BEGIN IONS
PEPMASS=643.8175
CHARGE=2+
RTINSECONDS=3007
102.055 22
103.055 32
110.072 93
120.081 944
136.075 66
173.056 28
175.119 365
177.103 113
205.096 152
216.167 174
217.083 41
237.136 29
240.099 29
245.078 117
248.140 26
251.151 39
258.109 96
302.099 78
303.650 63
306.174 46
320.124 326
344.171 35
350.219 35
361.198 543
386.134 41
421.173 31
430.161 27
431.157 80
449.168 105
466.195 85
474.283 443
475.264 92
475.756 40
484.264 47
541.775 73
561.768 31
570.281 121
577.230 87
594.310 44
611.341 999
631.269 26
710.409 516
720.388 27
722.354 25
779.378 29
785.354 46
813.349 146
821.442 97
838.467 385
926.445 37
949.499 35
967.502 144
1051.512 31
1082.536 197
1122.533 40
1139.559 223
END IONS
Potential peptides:
#1 FGDEQVHIWR, very high, 99%
Molecular formula: C59H83N17O16
Mass error: +0.1 ppm
Bonds covered: 9 of 9
Protein: 2,3-bisphosphoglycerate-dependent phosphoglycerate mutase (gpmA, P59161)
Taxon: Streptococcus mutans
Fragment annotation: y1 (175.119); y2 (361.198); y3 (474.283); y4 (611.341); y5 (710.409); y6 (838.467); y7 (967.502); y7++ (484.264); y8 (1082.536); y8++ (541.775); y9 (1139.559); y9++ (570.281); b2 (205.096); b3 (320.124); b4 (449.168); b5 (577.230); b7 (813.349); b8 (926.445); y2-NH3 (344.171); y4-NH3 (594.310); y6-NH3 (821.442); y7-H2O (949.499); y9-NH3 (1122.533); y9-NH3++ (561.768); b4-H2O (431.157); a2 (177.103); a4 (421.173); a7 (785.354); int GD (173.056); int DE-CO (217.083); int VH (237.136); int EQ-H2O (240.099); int DE (245.078); int HI (251.151); int EQ (258.109); int GDE (302.099); int VHI (350.219); Imm-E (102.055); Imm-H (110.072); Imm-F (120.081)

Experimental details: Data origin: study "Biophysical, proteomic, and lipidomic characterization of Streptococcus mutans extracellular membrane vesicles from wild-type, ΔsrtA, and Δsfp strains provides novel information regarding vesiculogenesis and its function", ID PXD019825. The sample derives from Streptococcus mutans serotype C. Conditions of this sample: material: cytoplasmic membrane; medium: Terleckyj defined medium; genotype: sfp deletion. The protein sample was treated with trypsin for digestion. The instrument in this experiment was Q Exactive HF.